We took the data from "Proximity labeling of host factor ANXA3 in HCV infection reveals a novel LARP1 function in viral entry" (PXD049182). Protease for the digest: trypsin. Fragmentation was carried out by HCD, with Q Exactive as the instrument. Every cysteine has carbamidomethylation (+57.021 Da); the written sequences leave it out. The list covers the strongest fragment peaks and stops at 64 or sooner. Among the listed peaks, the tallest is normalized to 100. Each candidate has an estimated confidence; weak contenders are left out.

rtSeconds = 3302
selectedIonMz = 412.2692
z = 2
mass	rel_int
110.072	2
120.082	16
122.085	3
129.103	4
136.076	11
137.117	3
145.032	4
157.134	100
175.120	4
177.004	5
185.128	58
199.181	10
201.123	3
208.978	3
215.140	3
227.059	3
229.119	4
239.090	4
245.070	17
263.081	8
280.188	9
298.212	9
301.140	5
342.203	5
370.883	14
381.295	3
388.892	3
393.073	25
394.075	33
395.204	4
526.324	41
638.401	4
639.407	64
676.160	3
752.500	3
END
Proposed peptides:
* ALLDIIR[Label:13C(6)15N(4)] (90%)
Molecular formula: C31[13C]6H68N6[15N]4O10; Calculated mass: 822.5203 Da; Mass error: +4.4 ppm; Cleavages seen: 4 of 6
Peak annotations: 185.128 [b2+] | 298.212 [b3+] | 526.324 [b5+] | 639.407 [b6+] | 157.134 [a2+] | 201.123 [internal-LD-CO] | 229.119 [internal-LD] | 342.203 [internal-LLD]